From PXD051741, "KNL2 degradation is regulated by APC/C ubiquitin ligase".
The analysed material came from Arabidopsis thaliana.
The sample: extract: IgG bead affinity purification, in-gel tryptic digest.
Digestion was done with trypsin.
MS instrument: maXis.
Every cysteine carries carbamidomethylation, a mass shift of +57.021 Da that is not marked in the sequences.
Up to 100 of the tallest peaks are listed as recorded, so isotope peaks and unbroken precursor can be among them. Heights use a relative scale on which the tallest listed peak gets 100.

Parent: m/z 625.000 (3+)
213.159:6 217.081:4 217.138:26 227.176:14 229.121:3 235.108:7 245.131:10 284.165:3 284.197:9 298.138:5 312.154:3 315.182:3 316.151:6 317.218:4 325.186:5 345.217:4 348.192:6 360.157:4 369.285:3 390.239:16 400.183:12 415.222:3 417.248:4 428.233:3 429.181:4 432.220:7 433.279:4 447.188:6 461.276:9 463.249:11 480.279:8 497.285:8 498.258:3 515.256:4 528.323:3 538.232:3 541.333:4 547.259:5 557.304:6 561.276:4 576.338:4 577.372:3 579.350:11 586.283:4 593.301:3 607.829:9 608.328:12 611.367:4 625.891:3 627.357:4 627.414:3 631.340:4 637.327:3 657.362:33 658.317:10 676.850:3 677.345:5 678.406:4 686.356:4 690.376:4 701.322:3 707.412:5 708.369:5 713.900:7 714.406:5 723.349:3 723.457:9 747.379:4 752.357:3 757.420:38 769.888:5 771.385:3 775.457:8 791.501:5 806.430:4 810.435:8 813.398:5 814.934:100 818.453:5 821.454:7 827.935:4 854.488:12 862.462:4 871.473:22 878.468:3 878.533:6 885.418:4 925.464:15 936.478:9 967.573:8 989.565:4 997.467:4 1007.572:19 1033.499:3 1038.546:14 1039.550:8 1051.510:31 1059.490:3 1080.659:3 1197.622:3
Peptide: MLDSIVTLVSRPEQER
Confidence: firm, 99%
Molecular formula: C79H137N23O27S
Calculated monoisotopic mass: 1871.9775 Da
Order not fixed by the main ion series: L8-R11, P12-E13, Q14-R16
Interpreted peaks: {"432.220": "y3", "658.317": "y5", "557.304": "y9^2", "607.829": "y10^2", "657.362": "y11^2", "713.900": "y12^2", "757.420": "y13^2", "814.934": "y14^2", "871.473": "y15^2", "245.131": "b2", "360.157": "b3", "447.188": "b4", "1197.622": "y10-NH3", "862.462": "y15-H2O^2", "429.181": "b4-H2O", "217.138": "a2", "298.138": "LDS-H2O internal", "316.151": "LDS internal", "415.222": "DSIV internal", "608.328": "y10^2 M+1", "714.406": "y12^2 M+1"}